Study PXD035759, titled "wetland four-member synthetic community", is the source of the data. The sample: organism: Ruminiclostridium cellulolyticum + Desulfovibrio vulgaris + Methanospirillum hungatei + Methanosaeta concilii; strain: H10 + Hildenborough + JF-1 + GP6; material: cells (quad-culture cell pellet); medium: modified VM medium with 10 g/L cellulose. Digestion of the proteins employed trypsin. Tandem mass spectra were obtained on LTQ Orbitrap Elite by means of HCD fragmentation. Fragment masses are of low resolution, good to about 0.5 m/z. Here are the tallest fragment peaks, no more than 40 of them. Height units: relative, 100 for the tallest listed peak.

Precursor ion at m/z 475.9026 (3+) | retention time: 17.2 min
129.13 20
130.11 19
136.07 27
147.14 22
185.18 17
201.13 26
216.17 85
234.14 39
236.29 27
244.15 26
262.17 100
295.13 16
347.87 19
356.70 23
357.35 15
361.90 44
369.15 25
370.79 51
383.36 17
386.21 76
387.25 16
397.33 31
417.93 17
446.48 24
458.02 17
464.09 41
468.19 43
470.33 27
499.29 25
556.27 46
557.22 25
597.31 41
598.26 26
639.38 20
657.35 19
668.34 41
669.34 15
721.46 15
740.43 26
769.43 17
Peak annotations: 147.14 -> y1; 234.14 -> y2; 397.33 -> y3; 468.19 -> y4; 597.31 -> y5; 668.34 -> y6; 769.43 -> y7; 464.09 -> y9++; 386.21 -> b3; 499.29 -> b4; 556.27 -> b5; 657.35 -> b6; 216.17 -> y2-H2O; 369.15 -> b3-NH3; 639.38 -> b6-H2O; 740.43 -> b7-H2O; 370.79 -> b7-H2O++; 129.13 -> a1 or y1-H2O; 136.07 -> imm(Y); 387.25 -> b3 iso1; 669.34 -> y6 iso1
Proposed peptide: RNDIGTTAEAYSK 99%
Mods: none | Error: -2.5 ppm | Cleavages seen: 10 of 12 | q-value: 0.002 | Protein match: Orotidine 5'-phosphate decarboxylase (pyrF, B8I771) | Position in protein: 107-119 | Order not fixed by the main ion series: R1-D3